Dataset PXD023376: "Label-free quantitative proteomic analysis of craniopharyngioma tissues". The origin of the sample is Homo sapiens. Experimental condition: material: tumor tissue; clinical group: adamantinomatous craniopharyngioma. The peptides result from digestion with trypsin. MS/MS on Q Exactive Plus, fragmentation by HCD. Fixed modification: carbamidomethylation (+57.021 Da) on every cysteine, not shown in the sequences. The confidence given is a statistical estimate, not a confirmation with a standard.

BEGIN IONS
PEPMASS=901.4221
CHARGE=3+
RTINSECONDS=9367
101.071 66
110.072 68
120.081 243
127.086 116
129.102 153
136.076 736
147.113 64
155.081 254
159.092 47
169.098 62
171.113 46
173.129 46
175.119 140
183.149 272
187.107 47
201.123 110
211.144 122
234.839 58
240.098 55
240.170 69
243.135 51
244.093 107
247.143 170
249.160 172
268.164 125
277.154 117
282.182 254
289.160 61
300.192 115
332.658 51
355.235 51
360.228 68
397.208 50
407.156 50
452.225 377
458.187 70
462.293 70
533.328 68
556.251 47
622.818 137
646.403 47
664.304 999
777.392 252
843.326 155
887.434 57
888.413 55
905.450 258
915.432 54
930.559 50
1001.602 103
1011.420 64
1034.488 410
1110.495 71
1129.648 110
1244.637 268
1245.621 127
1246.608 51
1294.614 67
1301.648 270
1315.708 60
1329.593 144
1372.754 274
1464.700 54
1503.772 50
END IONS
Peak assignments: 664.304: y(5); 136.076: imm Y; 1034.488: y(8); 452.225: y(3); 183.149: internal PI-CO; 1301.648: y(11); 1244.637: y(10); 905.450: y(7); 155.081: internal GP; 777.392: y(6); 249.160: a(2); 843.326: b(6); 175.119: y(1); 622.818: y(10)²⁺; 268.164: internal PAV; 211.144: internal PI; 277.154: b(2); 127.086: internal GP-CO; 244.093: internal DQ; 1110.495: b(9); 101.071: imm Q; 1011.420: b(8); 169.098: internal PA; 289.160: y(2); 887.434: y(7)-H2O; 888.413: y(7)-NH3; 1464.700: y(12); 332.658: y(5)²⁺; 243.135: internal IE; 397.208: internal GPIE; 407.156: internal YDQ; 171.113: internal AV
Rank 1: YIYDQCPAVAGYGPIEQLPDYNR
Chance of being right: 99%
Chemical formula: C122H176N30O38S; Calculated mass: 2701.2483 Da; Mass error: -1.4 ppm; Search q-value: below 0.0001; Protein: Cytochrome b-c1 complex subunit 1, mitochondrial (UQCRC1, P31930); Observed mass: 2701.244 Da; Residues whose order the peaks leave open: Y1-I2, Y3-C6, P7-A8, A10-G11, P14-I15, P19-D20
Further peaks fit a co-eluting peptide: ISVMGGEQAANVLATITK (2+, m/z 901.99): 147.113: y(1); 201.123: b(2); 300.192: b(3); 462.293: y(4); 533.328: y(5); 930.559: y(9); 1001.602: y(10)